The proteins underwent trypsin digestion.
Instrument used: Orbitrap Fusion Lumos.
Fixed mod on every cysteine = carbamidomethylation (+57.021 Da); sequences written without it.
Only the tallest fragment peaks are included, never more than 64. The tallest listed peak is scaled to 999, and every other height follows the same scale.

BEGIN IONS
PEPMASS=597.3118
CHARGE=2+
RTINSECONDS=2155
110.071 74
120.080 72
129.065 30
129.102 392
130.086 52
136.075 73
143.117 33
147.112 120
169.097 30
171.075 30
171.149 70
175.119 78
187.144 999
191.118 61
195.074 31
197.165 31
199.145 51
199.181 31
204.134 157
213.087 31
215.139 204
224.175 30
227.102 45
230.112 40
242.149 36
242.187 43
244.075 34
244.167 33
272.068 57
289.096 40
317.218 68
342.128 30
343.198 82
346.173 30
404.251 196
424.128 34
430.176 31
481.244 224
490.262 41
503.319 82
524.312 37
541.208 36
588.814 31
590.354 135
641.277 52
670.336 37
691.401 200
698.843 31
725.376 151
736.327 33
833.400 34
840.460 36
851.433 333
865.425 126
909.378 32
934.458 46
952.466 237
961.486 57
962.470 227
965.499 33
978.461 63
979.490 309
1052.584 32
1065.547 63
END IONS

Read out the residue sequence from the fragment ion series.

With a charge of 2+, the precursor at m/z 597.3118 amounts to 1192.609 Da as a neutral molecule.

Take water plus a proton (19.018) as the start and read the y series from the C-terminus:
y1 147.112: +128.094 = K
y2 204.134: +57.022 = G
y3 317.218: +113.084 = L/I
y4 404.251: +87.033 = S
y5 503.319: +99.068 = V
y6 590.354: +87.035 = S
y7 691.401: +101.047 = T
y8 851.433: +160.032 = C(+57.02)
y9 979.490: +128.057 = Q
How far from the last y ion to MH+? 214.13 = a gap, perhaps L/I + T

Starting from a proton (1.007), the b series reads from the N-terminus:
b2 215.139: +214.132 = a gap, perhaps L/I + T
b3 343.198: +128.059 = Q

From these steps alone: <214.132>QCTSVSLGK. Mass does not tell L from I, so L stands for either.

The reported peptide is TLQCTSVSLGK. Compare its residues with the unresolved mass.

TL weighs 214.132, for the gap of 214.132.
The peptide's calculated mass is 1192.612 Da.

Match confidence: 99%
Annotation: [(129.102, "y1-H2O"), (130.086, "y1-NH3"), (147.112, "y1"), (187.144, "a2"), (204.134, "y2"), (215.139, "b2"), (242.149, "internal LQ"), (289.096, "internal QC"), (317.218, "y3"), (343.198, "b3"), (404.251, "y4"), (481.244, "y9-H2O^2"), (503.319, "y5"), (590.354, "y6"), (691.401, "y7"), (851.433, "y8"), (961.486, "y9-H2O"), (962.470, "y9-NH3"), (979.490, "y9")]